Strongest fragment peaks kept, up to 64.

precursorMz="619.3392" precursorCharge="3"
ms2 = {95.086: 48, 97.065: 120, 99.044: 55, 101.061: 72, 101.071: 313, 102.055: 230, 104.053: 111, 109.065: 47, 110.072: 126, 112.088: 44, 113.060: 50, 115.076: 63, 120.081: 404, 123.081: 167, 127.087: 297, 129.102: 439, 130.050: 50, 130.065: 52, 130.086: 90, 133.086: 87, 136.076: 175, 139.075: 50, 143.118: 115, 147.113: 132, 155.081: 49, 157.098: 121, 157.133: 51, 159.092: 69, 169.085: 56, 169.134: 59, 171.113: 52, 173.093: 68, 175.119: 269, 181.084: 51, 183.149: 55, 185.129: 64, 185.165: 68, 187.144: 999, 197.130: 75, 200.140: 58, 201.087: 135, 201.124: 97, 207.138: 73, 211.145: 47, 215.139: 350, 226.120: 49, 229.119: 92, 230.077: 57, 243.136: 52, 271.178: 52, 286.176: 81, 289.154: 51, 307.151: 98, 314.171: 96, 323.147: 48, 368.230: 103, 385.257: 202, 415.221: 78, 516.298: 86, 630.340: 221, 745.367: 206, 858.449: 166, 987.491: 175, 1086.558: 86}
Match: TLAEIAK[+43.0058]VELDNMPLR
Assignment confidence: strong
Other possibilities: [+43.0058]-TLAEIAKVELDNMPLR (very weak)
Mods: carbamylation on K7
Elemental formula: C80H138N22O26S
Calculated monoisotopic mass: 1854.9873 Da
Precursor error: +4.5 ppm
Explained intensity: 44%
Source protein: Non-POU domain-containing octamer-binding protein (NONO, Q15233)
Protein's organism: Homo sapiens
Observed mass: 1854.996 Da
Stretches of unproven order: T1-L2, I5-K7, P14-L15
Assignments (first sequence): immonium E = 102.055 | immonium M = 104.053 | immonium R-NH3 = 112.088 | y1 = 175.119 | a2 = 187.144 | b2-H2O = 197.130 | b2 = 215.139 | y2-NH3 = 271.178 | b3 = 286.176 | int. LAE = 314.171 | y3-NH3 = 368.230 | y3 = 385.257 | b4 = 415.221 | y4 = 516.298 | y5 = 630.340 | y6 = 745.367 | y7 = 858.449 | y8 = 987.491 | y9 = 1086.558

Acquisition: Biological source: Homo sapiens. Proteins were cut into peptides with trypsin. Ion dissociation was performed by HCD.